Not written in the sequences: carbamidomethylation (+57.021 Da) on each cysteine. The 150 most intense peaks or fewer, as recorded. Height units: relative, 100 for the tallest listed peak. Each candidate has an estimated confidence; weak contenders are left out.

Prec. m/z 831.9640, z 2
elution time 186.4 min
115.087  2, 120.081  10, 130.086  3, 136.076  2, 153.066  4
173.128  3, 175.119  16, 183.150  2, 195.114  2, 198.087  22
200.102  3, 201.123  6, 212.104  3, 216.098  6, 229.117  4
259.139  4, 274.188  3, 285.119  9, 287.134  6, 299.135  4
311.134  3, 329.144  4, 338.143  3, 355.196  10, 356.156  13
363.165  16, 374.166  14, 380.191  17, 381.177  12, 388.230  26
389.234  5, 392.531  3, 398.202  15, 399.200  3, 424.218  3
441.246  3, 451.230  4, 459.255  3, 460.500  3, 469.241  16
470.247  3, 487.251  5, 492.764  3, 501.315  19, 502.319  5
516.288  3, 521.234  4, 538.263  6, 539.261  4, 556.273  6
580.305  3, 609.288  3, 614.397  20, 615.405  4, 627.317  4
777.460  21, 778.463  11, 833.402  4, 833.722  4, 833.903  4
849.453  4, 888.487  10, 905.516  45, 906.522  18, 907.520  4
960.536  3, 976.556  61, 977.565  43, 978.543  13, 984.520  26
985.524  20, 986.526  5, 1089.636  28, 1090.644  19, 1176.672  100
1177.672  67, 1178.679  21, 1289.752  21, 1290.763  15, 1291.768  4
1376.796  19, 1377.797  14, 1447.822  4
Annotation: y1 +R 175.119, y2 +V 274.188, y3 +N 388.230, y4 +I 501.315, y5 +L 614.397, y6 +Y 777.460, y7 +Q 905.516, y8 +A 976.556, y9 +L 1089.636, y10 +S 1176.672, y11 +I 1289.752, y12 +S 1376.796, y13 +A 1447.822, b3 +GSA 216.098, b4 +A 287.134, b5 +S 374.166, b6 +I 487.251, y7-17 888.487, b3-18 198.087, b5-18 356.156, b6-18 469.241, b7-18 556.273, a4 259.139, a6 459.255, int. SI-28 173.128, int. AQ 200.102, int. SI 201.123, int. AQY 363.165, immonium Y 136.076, y3 isotope 389.234, b6-18 isotope 470.247, y4 isotope 502.319, y5 isotope 615.405, y6 isotope 778.463, y7 isotope 906.522, y7 2nd isotope 907.520, y8 isotope 977.565, y9 isotope 1090.644, y10 isotope 1177.672, y10 2nd isotope 1178.679, y11 isotope 1290.763, y11 2nd isotope 1291.768, y12 isotope 1377.797
Peptide candidates:
* GSAASISLAQYLINVR: 99%
Formula: C73H123N21O23
Monoisotopic mass: 1661.9101 Da
Matched intensity: 76%
Bond coverage: 13 of 15
Protein: Poly(rC)-binding protein 2 (PCBP2, Q15366)
Position in protein: 339-354
Taxon: Homo sapiens
Neutral mass: 1661.913 Da
Order taken from the database: G1-A3

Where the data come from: The biological material was derived from Homo sapiens. Conditions of this sample: strain: K562; treatment: none (nuclear proteome); extract: nuclear extract, FASP digest; method: label-free, SAX fractionation; fraction: SAX pH 5. The spectra were recorded with HCD fragmentation.